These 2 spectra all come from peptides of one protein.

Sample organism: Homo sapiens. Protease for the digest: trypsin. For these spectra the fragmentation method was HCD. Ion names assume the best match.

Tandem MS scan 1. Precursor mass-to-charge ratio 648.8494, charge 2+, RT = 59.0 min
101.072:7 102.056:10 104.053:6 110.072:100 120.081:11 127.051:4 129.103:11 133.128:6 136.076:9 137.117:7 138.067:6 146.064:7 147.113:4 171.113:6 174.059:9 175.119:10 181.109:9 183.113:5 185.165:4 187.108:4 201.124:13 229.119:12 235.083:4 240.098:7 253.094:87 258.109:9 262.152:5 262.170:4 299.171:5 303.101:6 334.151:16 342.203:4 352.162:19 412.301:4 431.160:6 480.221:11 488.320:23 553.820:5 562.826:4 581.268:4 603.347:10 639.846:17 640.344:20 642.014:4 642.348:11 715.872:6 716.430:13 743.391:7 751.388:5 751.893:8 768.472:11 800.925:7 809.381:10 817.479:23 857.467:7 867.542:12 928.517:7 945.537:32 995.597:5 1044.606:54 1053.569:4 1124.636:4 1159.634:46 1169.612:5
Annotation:
mz,ion
175.119,y1
262.152,y2
488.320,y4
603.347,y5
716.430,y6
817.479,y7
945.537,y8
1044.606,y9
1159.634,y10
253.094,b2
352.162,b3
480.221,b4
581.268,b5
809.381,b7
928.517,y8-17
235.083,b2-18
334.151,b3-18
639.846,parent-18^2
183.113,int(IS-18)
201.124,int(IS)
229.119,int(LD)
342.203,int(LDI)
101.072,Q immonium
110.072,H immonium
640.344,parent-18^2 13C
Best hit: HN[+0.9840]VQTLDIISR, 0.99

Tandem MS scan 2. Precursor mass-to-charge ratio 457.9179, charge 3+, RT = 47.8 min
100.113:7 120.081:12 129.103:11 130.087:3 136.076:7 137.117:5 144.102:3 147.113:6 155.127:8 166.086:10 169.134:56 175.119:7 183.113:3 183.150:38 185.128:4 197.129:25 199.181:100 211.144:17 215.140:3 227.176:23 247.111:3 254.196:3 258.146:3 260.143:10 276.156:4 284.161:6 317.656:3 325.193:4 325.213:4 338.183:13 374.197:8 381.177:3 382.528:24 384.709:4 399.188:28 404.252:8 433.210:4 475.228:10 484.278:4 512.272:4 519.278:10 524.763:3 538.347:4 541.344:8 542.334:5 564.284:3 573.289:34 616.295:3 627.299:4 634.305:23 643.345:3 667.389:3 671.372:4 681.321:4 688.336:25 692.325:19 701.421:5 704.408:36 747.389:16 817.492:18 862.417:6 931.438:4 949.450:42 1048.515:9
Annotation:
mz,ion
147.113,y1
276.156,y2
404.252,y3
519.278,y4
260.143,y4^2
634.305,y5
317.656,y5^2
747.389,y6
374.197,y6^2
862.417,y7
949.450,y8
475.228,y8^2
1048.515,y9
524.763,y9^2
573.289,y10^2
382.528,y10^3
227.176,b2
129.103,y1-18
130.087,y1-17
258.146,y2-18
616.295,y5-18
931.438,y8-18
564.284,y10-18^2
199.181,a2
169.134,int(PV-28)
183.150,int(IP-28)
197.129,int(PV)
211.144,int(IP)
284.161,int(PVS)
399.188,int(PVSD)
512.272,int(PVSDI)
627.299,int(PVSDIN[+0.9840])
Best hit: LIPVSDIN[+0.9840]DKEK, 0.99

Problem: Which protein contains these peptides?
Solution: Amidophosphoribosyltransferase (PPAT, Q06203).

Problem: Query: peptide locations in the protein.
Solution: LIPVSDINDKEK (211-222), HNVQTLDIISR (261-271).

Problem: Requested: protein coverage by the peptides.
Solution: 4% of the protein: 23 of 517 residues.